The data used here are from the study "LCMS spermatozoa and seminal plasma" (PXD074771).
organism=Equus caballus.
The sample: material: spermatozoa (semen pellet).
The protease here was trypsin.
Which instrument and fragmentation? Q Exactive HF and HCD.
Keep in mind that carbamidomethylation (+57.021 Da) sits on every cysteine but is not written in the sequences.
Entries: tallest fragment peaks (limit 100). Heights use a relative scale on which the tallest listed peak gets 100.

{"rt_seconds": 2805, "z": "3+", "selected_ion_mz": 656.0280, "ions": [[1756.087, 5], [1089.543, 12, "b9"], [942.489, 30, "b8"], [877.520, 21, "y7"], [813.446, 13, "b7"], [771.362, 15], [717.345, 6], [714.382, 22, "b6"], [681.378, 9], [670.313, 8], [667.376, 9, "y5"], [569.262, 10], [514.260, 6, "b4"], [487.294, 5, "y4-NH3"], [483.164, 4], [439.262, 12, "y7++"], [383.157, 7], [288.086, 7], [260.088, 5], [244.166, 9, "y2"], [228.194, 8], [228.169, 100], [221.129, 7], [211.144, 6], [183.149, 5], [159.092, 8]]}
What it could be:
1) ERIDSLVEFPIYIFPK, probability 90%
Modified residues: none; Intensity explained: 40%